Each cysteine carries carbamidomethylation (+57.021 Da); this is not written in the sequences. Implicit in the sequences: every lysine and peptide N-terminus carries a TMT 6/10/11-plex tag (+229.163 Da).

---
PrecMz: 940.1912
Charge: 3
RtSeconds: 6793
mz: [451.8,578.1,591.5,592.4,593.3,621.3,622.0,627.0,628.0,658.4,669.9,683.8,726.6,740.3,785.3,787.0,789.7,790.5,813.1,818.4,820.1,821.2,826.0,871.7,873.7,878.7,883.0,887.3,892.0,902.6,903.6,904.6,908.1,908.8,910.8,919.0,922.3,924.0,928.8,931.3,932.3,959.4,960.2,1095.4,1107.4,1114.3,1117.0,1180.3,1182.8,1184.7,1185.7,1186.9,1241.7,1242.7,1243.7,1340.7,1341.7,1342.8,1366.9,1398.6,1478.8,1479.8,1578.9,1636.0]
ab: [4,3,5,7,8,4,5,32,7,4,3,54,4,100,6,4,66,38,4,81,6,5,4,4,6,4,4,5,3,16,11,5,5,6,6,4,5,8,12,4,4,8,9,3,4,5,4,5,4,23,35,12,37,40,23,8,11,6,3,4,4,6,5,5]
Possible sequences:
  NARPTGGAGAVAILVGPNAPIVMEGTR - strong
Modified residues: only the fixed ones
Share of listed intensity explained: 55%
Bonds covered: 8 of 26
From protein: Hydroxymethylglutaryl-CoA synthase (PAPYR_616, A0ABQ8UVY4)
Protein positions: 152-178
Protein's organism: Paratrimastix pyriformis
Observed mass: 2817.552 Da
Order taken from the database: N1-V11, P17-A19, P20-V22, M23-R27
Marked peaks: 740.3 b14(2+), 818.4 b16(2+), 789.7 b15(2+), 683.8 b13(2+), 1241.7 y12, 627.0 b12(2+), 1184.7 y11, 902.6 y8, 903.6 y8 iso1, 959.4 b19(2+), 1340.7 y13, 593.3 y5, 591.5 b11(2+), 1478.8 b14

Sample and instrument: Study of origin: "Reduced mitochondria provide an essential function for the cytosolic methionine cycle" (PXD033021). The sample was obtained from Paratrimastix pyriformis. Recorded for this sample: material: cells; tmt channels: differential centrifugation subcellular fractions (LOPIT). The peptides result from digestion with trypsin. Fragmentation by CID; spectra measured on Orbitrap Fusion. Low-resolution MS/MS; allow 0.5 m/z on fragment masses.